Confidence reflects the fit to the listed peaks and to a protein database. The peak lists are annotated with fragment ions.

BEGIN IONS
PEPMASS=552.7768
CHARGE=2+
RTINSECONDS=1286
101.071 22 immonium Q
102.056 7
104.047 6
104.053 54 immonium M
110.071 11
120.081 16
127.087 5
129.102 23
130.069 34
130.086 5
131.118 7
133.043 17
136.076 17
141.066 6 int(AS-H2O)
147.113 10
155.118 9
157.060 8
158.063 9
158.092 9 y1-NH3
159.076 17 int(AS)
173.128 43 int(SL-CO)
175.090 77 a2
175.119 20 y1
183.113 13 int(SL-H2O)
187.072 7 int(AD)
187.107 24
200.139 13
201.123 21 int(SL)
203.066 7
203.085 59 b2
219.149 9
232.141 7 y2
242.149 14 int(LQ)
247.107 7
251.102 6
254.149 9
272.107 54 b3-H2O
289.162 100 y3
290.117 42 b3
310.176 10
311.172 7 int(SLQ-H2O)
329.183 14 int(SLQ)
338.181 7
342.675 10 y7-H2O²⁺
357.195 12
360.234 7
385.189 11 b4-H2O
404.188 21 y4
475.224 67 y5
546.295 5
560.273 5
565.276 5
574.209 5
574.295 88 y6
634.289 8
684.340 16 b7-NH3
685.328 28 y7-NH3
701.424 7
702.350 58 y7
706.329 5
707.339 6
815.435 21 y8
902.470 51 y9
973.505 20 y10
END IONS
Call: MASLQVADGGR
Estimated probability: 0.99
Mods: none
Molecular formula: C44H77N15O16S
Bond coverage: 10 of 10
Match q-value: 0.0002
From protein: trypsin (LOC101448046, M4V2E4)
Taxon: Salmo salar

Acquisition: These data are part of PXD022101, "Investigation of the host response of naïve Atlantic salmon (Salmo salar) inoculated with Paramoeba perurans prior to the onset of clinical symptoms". This sample is of Salmo salar origin. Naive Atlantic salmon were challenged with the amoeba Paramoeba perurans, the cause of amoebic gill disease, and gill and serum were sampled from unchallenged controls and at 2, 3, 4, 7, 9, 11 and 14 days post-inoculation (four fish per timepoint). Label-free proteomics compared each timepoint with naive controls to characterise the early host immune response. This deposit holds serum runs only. Digested with trypsin. The spectra come from Q Exactive, and fragmentation was by HCD.